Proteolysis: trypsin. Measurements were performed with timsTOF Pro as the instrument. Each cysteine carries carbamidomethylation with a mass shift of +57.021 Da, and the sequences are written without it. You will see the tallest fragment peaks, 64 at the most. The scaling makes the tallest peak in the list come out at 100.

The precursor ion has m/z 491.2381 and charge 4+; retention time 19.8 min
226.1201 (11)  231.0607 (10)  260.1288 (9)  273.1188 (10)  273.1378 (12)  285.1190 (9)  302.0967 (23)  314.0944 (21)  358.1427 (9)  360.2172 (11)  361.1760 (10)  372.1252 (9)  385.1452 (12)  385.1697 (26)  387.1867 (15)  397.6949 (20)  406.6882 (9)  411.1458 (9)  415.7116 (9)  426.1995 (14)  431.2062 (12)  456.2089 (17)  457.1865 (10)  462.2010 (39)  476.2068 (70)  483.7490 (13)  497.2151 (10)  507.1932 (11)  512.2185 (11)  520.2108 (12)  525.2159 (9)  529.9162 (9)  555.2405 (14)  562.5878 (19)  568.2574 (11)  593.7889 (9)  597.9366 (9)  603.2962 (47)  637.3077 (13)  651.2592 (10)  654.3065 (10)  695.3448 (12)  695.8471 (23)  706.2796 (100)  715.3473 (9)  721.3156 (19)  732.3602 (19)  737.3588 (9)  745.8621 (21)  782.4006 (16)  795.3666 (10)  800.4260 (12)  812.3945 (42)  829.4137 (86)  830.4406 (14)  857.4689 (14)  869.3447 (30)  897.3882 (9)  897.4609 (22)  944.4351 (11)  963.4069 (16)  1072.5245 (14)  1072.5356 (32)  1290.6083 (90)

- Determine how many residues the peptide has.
  A total of 18 residues.

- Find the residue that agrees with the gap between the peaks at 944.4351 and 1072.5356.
  Subtraction gives 128.1005, which matches the residue mass of lysine (K) (128.0950).

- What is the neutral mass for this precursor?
  Computed: 1960.923 Da. Method: (m/z − 1.00728) × 4.

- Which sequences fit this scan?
  AVADDTVSMKDPQKDADR [firm, 99%]

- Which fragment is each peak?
  273.1188 -> y2-NH3; 302.0967 -> int(ADD); 361.1760 -> y3; 406.6882 -> y7-NH3^2; 462.2010 -> int(SMKD); 476.2068 -> y4; 555.2405 -> b6-H2O; 593.7889 -> y10-NH3^2; 597.9366 -> y16^3; 654.3065 -> b7-H2O; 695.3448 -> y12^2; 715.3473 -> y6-NH3; 732.3602 -> y6; 737.3588 -> y13-NH3^2; 745.8621 -> y13^2; 812.3945 -> y7-NH3; 829.4137 -> y7; 944.4351 -> y8; 1072.5356 -> y9; 1290.6083 -> y11

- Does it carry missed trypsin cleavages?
  Missed after K10 and K14; count 2.

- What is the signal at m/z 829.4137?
  m/z 829.4137, ion y7, the last 7 residues (PQKDADR), charge 1+.

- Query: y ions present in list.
  y3, y4, y6, y7, y8, y9, y11, y12, y13 and y16.

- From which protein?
  Ubiquinol-cytochrome c reductase iron-sulfur subunit (CCNA_00505, A0A0H3C5K1), residues 94 to 111.